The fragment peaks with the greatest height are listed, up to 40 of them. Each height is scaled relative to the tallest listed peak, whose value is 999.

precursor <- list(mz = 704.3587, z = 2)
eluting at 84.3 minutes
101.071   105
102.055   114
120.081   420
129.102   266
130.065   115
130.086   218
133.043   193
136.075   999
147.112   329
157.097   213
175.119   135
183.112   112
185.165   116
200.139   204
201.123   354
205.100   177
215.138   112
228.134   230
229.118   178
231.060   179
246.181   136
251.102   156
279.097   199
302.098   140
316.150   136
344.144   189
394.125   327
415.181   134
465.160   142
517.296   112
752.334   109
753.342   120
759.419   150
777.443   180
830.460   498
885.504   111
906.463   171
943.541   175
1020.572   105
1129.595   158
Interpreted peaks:
* 147.112 = y1 +K
* 517.296 = y4 +EQL
* 759.419 = y6 +EL
* 830.460 = y7 +A
* 943.541 = y8 +L
* 279.097 = b2 +YD
* 394.125 = b3 +D
* 465.160 = b4 +A
* 129.102 = y1-H2O
* 130.086 = y1-NH3
* 251.102 = a2
* 231.060 = int DD
* 302.098 = int DDA
* 415.181 = int DDAL
* 101.071 = Q immonium
* 102.055 = E immonium
* 136.075 = Y immonium
Peptide call: YDDALAELEQLK
P(correct): 0.90
Runners-up: nothing close
Modifications: none
Backbone bonds with an ion: 7 of 11
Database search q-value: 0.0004
Residues whose order the peaks leave open: Y1-D2, E7-L8, E9-L11

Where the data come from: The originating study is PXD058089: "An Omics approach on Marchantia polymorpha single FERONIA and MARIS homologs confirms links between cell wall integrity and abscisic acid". The analysed material came from Marchantia polymorpha. The sample: run type: fraction series; material: thallus with rhizoids; pooled conditions: Tak-1, Tak-2, Mpfer-1, Mpmri-1; extract: strong cation exchange fractionation; fraction: SCX fraction 5. Enzyme used for proteolysis: trypsin. Instrument: Q Exactive Plus (fragmentation by HCD).